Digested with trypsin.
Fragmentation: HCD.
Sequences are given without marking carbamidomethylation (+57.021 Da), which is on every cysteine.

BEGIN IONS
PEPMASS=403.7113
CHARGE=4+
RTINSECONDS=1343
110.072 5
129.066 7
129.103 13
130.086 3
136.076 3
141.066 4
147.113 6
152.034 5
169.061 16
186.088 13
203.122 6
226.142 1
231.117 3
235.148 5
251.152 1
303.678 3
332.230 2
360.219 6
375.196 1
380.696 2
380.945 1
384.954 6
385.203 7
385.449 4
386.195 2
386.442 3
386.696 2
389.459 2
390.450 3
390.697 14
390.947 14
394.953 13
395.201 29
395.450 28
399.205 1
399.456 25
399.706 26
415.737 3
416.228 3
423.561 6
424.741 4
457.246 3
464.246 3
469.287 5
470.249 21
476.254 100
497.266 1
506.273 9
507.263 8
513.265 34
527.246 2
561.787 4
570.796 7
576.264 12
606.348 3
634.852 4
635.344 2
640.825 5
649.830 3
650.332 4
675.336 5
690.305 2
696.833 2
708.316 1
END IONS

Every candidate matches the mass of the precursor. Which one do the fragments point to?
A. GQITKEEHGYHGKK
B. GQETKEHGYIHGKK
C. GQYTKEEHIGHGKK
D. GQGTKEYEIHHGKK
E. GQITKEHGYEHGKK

D fits best.

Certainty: 0.99
Peak identities: imm H at 110.072 | y1-H2O at 129.103 | y1-NH3 at 130.086 | imm Y at 136.076 | y1 at 147.113 | b2-NH3 at 169.061 | b2 at 186.088 | y4++ at 235.148 | internal IH at 251.152 | y5++ at 303.678 | y3 at 332.230 | y6++ at 360.219 | y13++++ at 389.459 | prec-NH3++++ at 399.456 | prec-NH3++++ M+1 at 399.706 | y7-H2O++ at 415.737 | y7-NH3++ at 416.228 | y10+++ at 423.561 | y7++ at 424.741 | y11+++ at 457.246 | y4 at 469.287 | y12+++ at 476.254 | y8-H2O++ at 497.266 | y8++ at 506.273 | y9-H2O++ at 561.787 | y9++ at 570.796 | y5 at 606.348